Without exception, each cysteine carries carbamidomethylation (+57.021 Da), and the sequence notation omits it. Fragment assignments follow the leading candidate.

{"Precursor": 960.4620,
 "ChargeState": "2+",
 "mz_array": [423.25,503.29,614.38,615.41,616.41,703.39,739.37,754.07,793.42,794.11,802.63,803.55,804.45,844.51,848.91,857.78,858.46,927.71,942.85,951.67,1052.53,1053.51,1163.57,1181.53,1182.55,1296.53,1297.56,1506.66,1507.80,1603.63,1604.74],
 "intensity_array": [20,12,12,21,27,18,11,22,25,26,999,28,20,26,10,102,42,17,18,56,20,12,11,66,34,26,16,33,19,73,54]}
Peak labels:
y4: 503.29
y5-NH3: 615.41
y6: 703.39
b7: 739.37
y13++: 754.07
y14-H2O++: 793.42
y14++: 802.63
y15-H2O++: 857.78
y9: 1052.53
y9 isotope: 1053.51
y10-H2O: 1163.57
y10: 1181.53
y10 isotope: 1182.55
y11: 1296.53
y11 isotope: 1297.56
y13: 1506.66
y13 isotope: 1507.80
y14: 1603.63
y14 isotope: 1604.74
Best hit: GMQPPIDETFTAEAEKR
Conf.: 0.99
Formula: C82H130N22O29S | Theoretical neutral mass: 1918.9095 Da | Explained intensity: 84% | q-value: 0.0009 | Protein: Ferredoxin--NADP reductase (petH, P31973) | Residues whose order the peaks leave open: G1-Q3, P5-I6, T9-T11, A12-E13, A14-R17

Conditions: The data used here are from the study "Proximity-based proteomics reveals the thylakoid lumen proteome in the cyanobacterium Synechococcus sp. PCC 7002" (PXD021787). Species listed for the study: Synechococcus sp. and Picosynechococcus sp. PCC 7002. Experimental condition: strain: PCC 7002; material: cells; medium: A+ medium, 37 °C, continuous light; treatment: biotin-phenol 2.5 mM 30 min then H2O2 10 mM 1 min (APEX2 labelling); extract: streptavidin enrichment of biotinylated proteins, on-bead trypsin digest. Proteolysis was carried out with trypsin. These spectra were measured on Q Exactive HF-X. Fragment tolerance: 0.5 m/z.